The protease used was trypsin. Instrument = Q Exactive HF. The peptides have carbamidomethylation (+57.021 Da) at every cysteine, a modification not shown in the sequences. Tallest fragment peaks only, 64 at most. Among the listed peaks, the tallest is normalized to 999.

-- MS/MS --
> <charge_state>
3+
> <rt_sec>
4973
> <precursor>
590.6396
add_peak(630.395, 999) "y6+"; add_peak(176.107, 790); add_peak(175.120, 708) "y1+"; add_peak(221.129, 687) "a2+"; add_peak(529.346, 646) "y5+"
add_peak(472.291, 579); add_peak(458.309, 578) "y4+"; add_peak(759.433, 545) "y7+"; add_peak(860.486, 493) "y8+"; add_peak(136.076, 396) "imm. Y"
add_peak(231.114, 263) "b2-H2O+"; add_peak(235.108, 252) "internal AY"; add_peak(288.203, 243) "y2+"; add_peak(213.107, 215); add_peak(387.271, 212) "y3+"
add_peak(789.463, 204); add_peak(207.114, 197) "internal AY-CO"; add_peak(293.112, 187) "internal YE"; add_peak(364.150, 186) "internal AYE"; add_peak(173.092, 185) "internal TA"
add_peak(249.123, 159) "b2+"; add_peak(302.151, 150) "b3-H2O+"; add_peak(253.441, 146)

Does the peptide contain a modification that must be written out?
None to report.

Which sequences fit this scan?
FTAYEVAQTETAAVLR [secure, 99%]

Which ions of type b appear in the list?
b2.